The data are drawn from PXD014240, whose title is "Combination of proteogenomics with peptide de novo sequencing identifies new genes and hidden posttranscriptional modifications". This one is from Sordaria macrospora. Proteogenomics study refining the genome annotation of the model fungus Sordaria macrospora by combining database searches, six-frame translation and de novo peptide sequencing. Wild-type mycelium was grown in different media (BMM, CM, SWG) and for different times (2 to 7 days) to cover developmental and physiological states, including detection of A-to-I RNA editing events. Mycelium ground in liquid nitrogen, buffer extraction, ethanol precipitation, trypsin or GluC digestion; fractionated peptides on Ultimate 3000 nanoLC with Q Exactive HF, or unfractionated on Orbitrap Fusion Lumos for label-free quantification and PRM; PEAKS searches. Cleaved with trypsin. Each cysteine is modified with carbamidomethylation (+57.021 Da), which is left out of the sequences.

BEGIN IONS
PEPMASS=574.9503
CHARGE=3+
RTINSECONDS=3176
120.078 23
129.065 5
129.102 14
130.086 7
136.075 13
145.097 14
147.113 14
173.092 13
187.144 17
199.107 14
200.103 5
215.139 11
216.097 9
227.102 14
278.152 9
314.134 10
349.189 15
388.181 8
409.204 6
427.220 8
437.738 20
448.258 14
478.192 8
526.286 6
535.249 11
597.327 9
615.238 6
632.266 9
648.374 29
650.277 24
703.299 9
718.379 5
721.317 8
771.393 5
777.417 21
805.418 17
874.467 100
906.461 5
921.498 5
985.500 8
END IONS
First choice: TATNFDAQPESIVAMK (confident, 99%)
Modifications: none; Monoisotopic mass: 1721.8294 Da; Mass error: -0.2 ppm; Intensity explained: 78%; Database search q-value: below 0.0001; Protein's organism: Sordaria macrospora; Neutral mass: 1721.829 Da; Stretches of unproven order: T1-A2, T3-N4, S11-I12
Interpreted peaks: {"y1-H2O": 129.102, "y1-NH3": 130.086, "a2": 145.097, "y1": 147.113, "b2": 173.092, "internal-PE-CO": 199.107, "internal-AQ": 200.103, "internal-TN": 216.097, "internal-PE": 227.102, "y2": 278.152, "internal-PES": 314.134, "y3": 349.189, "b4": 388.181, "internal-PESI": 427.220, "y8++": 437.738, "y4": 448.258, "internal-TNFD": 478.192, "internal-PESIV": 526.286, "b5": 535.249, "internal-PESIVA": 597.327, "b6-H2O": 632.266, "y6": 648.374, "b6": 650.277, "b7-H2O": 703.299, "b7": 721.317, "y7": 777.417, "y8": 874.467, "y9-NH3": 985.500}